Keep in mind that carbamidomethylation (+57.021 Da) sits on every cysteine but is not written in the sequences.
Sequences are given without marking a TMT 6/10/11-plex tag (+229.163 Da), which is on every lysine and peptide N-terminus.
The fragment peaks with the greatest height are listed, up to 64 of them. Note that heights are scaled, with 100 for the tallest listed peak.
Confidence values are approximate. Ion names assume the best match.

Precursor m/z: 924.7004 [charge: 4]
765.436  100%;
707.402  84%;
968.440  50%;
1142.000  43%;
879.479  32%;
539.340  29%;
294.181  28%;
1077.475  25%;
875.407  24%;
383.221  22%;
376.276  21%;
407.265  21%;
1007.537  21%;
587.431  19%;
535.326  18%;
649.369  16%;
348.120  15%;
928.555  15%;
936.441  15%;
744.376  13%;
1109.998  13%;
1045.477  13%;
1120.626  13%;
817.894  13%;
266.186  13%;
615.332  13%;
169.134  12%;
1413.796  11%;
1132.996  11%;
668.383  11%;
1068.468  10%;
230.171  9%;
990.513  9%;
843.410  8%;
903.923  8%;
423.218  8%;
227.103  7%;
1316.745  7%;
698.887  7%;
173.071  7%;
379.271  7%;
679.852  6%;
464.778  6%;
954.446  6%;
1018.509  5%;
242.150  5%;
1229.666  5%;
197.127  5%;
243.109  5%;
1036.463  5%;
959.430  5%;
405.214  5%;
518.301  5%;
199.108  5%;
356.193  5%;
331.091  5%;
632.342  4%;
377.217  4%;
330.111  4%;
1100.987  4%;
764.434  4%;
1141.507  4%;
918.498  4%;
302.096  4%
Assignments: 169.134 internal PV-CO, 197.127 internal PV, 199.108 internal PE-CO, 227.103 internal PE, 230.171 tag ion, 242.150 internal IQ, 243.109 internal QN, 294.181 internal PPV, 302.096 internal DGE, 330.111 internal EW[Dioxidation]-H2O, 348.120 internal EW[Dioxidation], 356.193 internal IQN, 376.276 y1, 383.221 y4^2+, 407.265 b3^2+, 464.778 b4^2+, 535.326 internal PPVIQ, 539.340 y2, 587.431 b1, 615.332 b6^2+, 649.369 internal PPVIQN, 668.383 y3, 679.852 b7^2+, 698.887 y10-NH3^2+, 707.402 y10^2+, 744.376 b8^2+, 765.436 y4, 817.894 b9^2+, 875.407 b10^2+, 879.479 y5, 903.923 b11^2+, 928.555 b4, 959.430 b12-H2O^2+, 968.440 b12^2+, 990.513 y6-NH3, 1007.537 y6, 1068.468 b13-H2O^2+, 1077.475 b13^2+, 1120.626 y7, 1132.996 b14-H2O^2+, 1142.000 b14^2+, 1229.666 b6, 1316.745 y9, 1413.796 y10
ID: KPEDWDEEM[Oxidation]DGEW[Dioxidation]EPPVIQNPEYK, probability 90%
Bonds covered: 20 of 23; Protein's organism: Rattus norvegicus; Neutral mass: 3694.772 Da; Order not fixed by the main ion series: P2-E3, W5-D6, P16-V17

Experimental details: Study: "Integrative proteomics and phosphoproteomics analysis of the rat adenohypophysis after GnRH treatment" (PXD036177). Species: Rattus norvegicus. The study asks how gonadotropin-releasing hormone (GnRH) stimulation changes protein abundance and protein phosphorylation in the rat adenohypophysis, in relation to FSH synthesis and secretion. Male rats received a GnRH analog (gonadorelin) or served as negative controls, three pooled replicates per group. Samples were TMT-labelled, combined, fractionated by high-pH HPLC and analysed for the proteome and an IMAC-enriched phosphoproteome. The sample: material: adenohypophysis; multiplexed conditions: negative control and GnRH (gonadorelin) treated. Protease for the digest: trypsin. Run on Q Exactive HF, fragmented with HCD.